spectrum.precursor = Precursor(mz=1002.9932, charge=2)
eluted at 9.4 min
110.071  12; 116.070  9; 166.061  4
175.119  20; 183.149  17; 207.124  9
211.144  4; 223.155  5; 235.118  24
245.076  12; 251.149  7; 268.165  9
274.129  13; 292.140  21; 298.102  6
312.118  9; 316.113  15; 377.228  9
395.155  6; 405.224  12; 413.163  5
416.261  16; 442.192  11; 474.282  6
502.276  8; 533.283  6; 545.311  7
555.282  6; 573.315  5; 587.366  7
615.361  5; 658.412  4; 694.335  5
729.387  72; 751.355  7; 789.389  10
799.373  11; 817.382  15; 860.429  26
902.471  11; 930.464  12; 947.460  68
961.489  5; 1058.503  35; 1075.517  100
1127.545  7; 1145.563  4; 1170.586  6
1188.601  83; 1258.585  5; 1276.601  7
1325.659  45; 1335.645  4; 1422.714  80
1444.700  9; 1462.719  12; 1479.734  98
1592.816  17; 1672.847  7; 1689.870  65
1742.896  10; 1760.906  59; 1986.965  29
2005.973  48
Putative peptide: EDAPIGPHLQSMPSEQIR
Match confidence: firm
Mods: none | Elemental formula: C85H137N25O29S | Precursor error: -0.8 ppm | Measured neutral mass: 2003.972 Da | Order taken from the database: E1-D2, P13-E15, Q16-I17
Explained peaks: 110.071 [H immonium], 175.119 [y1], 183.149 [int. PI-CO], 207.124 [int. PH-CO], 211.144 [int. PI], 223.155 [int. HL-CO], 235.118 [int. PH], 245.076 [b2], 251.149 [int. HL], 268.165 [int. PIG], 292.140 [int. GPH], 298.102 [b3-H2O], 316.113 [b3], 395.155 [b4-H2O], 405.224 [int. IGPH], 413.163 [b4], 416.261 [y3], 442.192 [int. PSEQ], 502.276 [int. PIGPH], 615.361 [int. PIGPHL], 694.335 [int. PHLQSM], 729.387 [y6], 789.389 [a8], 799.373 [b8-H2O], 817.382 [b8], 860.429 [y7], 902.471 [a9], 930.464 [b9], 947.460 [y8], 1075.517 [y9], 1127.545 [b11-H2O], 1145.563 [b11], 1170.586 [y10-H2O], 1188.601 [y10], 1258.585 [b12-H2O], 1276.601 [b12], 1325.659 [y11], 1422.714 [y12], 1462.719 [y13-NH3], 1479.734 [y13], 1592.816 [y14], 1672.847 [y15-NH3], 1689.870 [y15], 1742.896 [y16-H2O], 1760.906 [y16]

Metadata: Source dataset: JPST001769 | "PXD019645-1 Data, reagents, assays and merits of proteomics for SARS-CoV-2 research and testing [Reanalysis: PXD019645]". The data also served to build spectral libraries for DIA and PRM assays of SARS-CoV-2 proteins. Proteolysis: trypsin. The mass spectrometer was Orbitrap Fusion Lumos.